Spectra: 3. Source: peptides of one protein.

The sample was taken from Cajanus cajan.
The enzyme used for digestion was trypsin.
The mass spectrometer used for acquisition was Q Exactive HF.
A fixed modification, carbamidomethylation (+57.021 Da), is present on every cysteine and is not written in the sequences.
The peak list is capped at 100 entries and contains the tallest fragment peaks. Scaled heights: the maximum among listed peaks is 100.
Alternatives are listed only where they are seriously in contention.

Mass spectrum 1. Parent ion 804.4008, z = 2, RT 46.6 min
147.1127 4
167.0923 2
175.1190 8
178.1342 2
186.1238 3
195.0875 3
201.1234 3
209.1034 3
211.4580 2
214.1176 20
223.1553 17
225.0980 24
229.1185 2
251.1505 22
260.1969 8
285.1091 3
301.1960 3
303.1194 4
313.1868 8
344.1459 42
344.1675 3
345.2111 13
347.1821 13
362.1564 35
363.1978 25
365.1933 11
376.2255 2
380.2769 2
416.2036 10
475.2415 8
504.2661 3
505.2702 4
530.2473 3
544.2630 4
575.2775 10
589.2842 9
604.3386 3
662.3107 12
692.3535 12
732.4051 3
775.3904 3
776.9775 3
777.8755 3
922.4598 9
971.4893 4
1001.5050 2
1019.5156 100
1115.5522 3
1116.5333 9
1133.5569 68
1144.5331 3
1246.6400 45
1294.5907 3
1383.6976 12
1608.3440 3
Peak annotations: 175.1190 y1, 201.1234 int. LS, 223.1553 int. HL-CO, 225.0980 b2, 251.1505 int. HL, 344.1459 b3-H2O, 362.1564 b3, 363.1978 y3, 365.1933 int. HLN, 475.2415 b4, 575.2775 y5, 589.2842 b5, 662.3107 y6, 692.3535 y12++, 775.3904 y7, 922.4598 y8, 1001.5050 y9-H2O, 1019.5156 y9, 1115.5522 y10-H2O, 1116.5333 y10-NH3, 1133.5569 y10, 1246.6400 y11, 1383.6976 y12
Candidate sequences: {"SHHLNPFLSPDSTR": "secure"}

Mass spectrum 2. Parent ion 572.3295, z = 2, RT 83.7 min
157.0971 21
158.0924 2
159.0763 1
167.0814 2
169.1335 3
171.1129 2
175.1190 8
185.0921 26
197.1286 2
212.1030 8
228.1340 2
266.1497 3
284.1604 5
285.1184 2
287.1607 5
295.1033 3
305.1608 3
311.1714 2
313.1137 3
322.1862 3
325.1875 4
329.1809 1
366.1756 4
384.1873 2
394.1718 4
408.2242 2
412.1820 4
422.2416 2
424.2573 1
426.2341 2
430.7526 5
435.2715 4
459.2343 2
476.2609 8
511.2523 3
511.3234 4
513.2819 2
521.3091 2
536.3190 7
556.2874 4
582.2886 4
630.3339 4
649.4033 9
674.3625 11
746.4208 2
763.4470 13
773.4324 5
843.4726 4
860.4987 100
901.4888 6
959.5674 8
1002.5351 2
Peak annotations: 157.0971 a2, 158.0924 y1-NH3, 167.0814 b2-H2O, 169.1335 int. PV-CO, 175.1190 y1, 185.0921 b2, 197.1286 int. PV, 212.1030 int. PN, 228.1340 int. NL, 266.1497 b3-H2O, 284.1604 b3, 305.1608 y2-NH3, 311.1714 int. VPN, 322.1862 y2, 325.1875 int. PNL, 329.1809 int. NLT, 408.2242 int. PVPN, 422.2416 y7-NH3++, 424.2573 int. VPNL, 426.2341 int. PNLT, 430.7526 y7++, 435.2715 y3, 521.3091 int. PVPNL, 536.3190 y4, 649.4033 y5, 746.4208 y6-NH3, 763.4470 y6, 843.4726 y7-NH3, 860.4987 y7, 959.5674 y8
Candidate sequences: {"SPVPNLTLFR": "secure"}
Likely interfering peptide: EGGSVVALTGAVTPPGFR (3+), giving 476.2609 y4, 674.3625 y6, 773.4324 y7, 901.4888 y9, 1002.5351 y10

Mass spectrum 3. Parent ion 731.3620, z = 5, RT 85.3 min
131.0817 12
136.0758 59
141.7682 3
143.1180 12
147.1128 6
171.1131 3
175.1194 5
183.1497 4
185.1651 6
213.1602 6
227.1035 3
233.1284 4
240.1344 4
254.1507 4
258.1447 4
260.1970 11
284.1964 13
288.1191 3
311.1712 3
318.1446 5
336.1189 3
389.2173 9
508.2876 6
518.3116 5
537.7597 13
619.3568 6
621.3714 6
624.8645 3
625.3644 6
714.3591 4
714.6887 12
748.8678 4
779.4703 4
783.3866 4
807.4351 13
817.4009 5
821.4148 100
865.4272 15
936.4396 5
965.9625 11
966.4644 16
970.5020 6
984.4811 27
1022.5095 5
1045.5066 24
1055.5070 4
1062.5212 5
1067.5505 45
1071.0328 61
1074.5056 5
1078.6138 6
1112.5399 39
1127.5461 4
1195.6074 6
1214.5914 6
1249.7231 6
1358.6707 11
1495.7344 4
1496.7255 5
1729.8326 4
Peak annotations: 136.0758 Y immonium, 143.1180 int. GI-CO, 171.1131 int. GI, 175.1194 y1, 227.1035 int. EP, 240.1344 int. GIS-H2O, 258.1447 int. GIS, 288.1191 int. SAE, 318.1446 int. PYG, 508.2876 y4, 518.3116 b4, 619.3568 b5, 621.3714 y5, 714.3591 y18+++, 807.4351 y7, 821.4148 b7, 865.4272 y14++, 965.9625 y16++, 966.4644 b8-H2O, 970.5020 y8, 984.4811 b8, 1022.5095 y17++, 1055.5070 b9, 1062.5212 y18-NH3++, 1067.5505 y9, 1071.0328 y18++, 1112.5399 b10, 1195.6074 y10, 1214.5914 y21++, 1358.6707 y11, 1495.7344 y12, 1496.7255 y12 13C, 1729.8326 y14
Candidate sequences: {"RLTFTSDYAGISAEPISNPHHYQPYGEIFSVR": "secure"}

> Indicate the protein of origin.
Protein tolB (KK1_009178, A0A151TSH3).

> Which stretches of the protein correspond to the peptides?
SHHLNPFLSPDSTR (237-250), SPVPNLTLFR (275-284), RLTFTSDYAGISAEPISNPHHYQPYGEIFSVR (446-477).

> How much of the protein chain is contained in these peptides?
Together they cover 56 out of 544 residues (10%).